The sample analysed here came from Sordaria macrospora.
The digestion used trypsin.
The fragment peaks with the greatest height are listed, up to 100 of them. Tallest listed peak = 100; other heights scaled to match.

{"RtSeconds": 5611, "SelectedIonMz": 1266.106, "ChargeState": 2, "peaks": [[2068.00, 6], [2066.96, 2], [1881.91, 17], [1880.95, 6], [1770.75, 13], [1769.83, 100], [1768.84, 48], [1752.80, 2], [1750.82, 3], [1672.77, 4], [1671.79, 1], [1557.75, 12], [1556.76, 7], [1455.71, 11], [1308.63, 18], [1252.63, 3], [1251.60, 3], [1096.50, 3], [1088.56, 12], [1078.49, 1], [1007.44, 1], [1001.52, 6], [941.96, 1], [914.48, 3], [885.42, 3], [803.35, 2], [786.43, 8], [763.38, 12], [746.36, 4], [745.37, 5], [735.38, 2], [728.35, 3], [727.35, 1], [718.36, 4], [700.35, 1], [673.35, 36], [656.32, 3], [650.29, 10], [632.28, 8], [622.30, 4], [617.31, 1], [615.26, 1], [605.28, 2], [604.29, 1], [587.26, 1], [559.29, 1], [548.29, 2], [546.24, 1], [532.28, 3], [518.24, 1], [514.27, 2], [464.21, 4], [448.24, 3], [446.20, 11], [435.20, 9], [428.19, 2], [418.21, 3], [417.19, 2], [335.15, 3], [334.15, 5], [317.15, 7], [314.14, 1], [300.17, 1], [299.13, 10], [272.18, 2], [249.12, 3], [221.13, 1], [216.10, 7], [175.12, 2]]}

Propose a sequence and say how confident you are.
{"SQTFWLPDTFGYSSQLPQLC[Carbamidomethyl]R": "very strong"}

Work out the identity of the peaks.
  175.12 y(1)
  216.10 b(2)
  221.13 int(TF-CO)
  249.12 int(TF)
  272.18 int(WL-CO)
  299.13 b(3)-H2O
  300.17 int(WL)
  314.14 int(PDT)
  317.15 b(3)
  334.15 int(FW)
  335.15 y(2)
  417.19 int(TFW-H2O)
  435.20 int(TFW)
  446.20 b(4)-H2O
  448.24 y(3)
  464.21 b(4)
  548.29 int(TFWL)
  617.31 y(10)-H2O++
  622.30 a(5)
  632.28 b(5)-H2O
  650.29 b(5)
  656.32 y(5)-NH3
  673.35 y(5)
  728.35 y(12)++
  735.38 a(6)
  745.37 b(6)-H2O
  746.36 b(6)-NH3
  763.38 b(6)
  786.43 y(6)
  914.48 y(7)
  1001.52 y(8)
  1088.56 y(9)
  1251.60 y(10)
  1308.63 y(11)
  1455.71 y(12)
  1556.76 y(13)
  1671.79 y(14)
  1750.82 y(15)-H2O
  1768.84 y(15)
  1769.83 y(15) iso1
  1881.91 y(16)
  2066.96 b(18)-NH3
  2068.00 y(17)

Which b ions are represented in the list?
b2, b3, b4, b5 and b6.

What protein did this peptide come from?
Alpha-mannosidase (SMACR_00353, A0A8S8ZHH8), residues 398 to 418.